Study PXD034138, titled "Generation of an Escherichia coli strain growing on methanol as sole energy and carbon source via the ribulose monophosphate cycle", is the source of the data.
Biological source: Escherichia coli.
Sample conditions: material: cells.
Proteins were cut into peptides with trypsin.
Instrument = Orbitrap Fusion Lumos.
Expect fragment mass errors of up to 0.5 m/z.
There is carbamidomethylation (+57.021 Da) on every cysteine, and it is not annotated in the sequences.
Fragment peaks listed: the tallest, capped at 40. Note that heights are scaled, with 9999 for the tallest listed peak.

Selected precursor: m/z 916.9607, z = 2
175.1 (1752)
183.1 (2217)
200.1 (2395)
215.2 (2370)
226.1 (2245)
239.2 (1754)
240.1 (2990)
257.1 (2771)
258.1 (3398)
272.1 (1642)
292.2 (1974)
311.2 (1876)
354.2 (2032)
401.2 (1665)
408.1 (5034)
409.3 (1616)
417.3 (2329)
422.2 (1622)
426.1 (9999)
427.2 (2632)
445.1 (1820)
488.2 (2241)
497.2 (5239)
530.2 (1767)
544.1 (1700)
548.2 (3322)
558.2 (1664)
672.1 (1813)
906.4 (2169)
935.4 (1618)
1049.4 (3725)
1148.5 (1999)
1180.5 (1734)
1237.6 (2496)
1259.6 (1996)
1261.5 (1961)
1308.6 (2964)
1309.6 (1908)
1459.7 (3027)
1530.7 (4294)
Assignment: [Gln->pyro-Glu]-QAKDVAESDRGFSLAQK - 90%
Error: +0.2 ppm
Protein's organism: Escherichia coli
Observed mass: 1831.907 Da
Order not shown by the fragments: Q1-A2, E7-D9, R10-K17
Assigned peaks:
- b4, 426.1
- a5, 497.2
- b4-H2O, 408.1
- a15, 1530.7
- y2-NH3, 258.1
- a14, 1459.7
- y12, 1308.6
- y2-H2O, 257.1
- b4 isotope, 427.2
- y11, 1237.6
- b2, 183.1
- y8, 906.4
- a12, 1259.6
- y12 isotope, 1309.6
- b3, 311.2
- b4-H2O isotope, 409.3